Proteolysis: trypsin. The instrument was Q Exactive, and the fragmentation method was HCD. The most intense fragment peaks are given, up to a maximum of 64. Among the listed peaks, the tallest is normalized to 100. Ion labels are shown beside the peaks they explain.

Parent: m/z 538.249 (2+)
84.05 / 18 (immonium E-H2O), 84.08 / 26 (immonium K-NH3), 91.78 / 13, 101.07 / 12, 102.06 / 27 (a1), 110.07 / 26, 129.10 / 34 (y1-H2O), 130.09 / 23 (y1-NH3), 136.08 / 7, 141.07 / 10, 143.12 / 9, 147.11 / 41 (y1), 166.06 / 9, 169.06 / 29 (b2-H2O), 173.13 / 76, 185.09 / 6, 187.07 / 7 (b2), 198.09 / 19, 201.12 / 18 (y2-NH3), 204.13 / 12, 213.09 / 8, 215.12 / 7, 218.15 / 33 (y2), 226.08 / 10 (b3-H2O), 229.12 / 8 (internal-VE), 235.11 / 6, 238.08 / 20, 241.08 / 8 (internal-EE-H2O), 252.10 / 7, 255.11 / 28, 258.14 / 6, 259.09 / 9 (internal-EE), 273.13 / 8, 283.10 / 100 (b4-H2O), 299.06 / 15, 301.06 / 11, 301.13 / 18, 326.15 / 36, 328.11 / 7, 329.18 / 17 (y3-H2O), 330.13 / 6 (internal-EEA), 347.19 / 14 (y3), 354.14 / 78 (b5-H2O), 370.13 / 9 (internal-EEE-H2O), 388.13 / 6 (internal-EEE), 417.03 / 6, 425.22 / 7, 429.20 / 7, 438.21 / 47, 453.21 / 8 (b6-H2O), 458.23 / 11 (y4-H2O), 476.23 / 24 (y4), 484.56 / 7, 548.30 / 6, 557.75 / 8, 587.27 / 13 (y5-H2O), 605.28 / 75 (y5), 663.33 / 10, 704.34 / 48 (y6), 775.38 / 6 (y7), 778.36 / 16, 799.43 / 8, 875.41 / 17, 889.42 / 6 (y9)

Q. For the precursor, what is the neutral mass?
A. 1074.483 Da. Working: subtract the proton mass 1.00728 from the m/z, then multiply by 2.

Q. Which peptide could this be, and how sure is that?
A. EGGGAVEEEAK
Match confidence: high, 99%
Also possible: none in contention

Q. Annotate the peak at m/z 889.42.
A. Peak at m/z 889.42, assigned y9: the last 9 residues (GGAVEEEAK), charge 1+.

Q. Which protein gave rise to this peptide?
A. SWI/SNF complex subunit SMARCC2 (Smarcc2, Q6PDG5), residues 777 to 787.

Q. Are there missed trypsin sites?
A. It has none.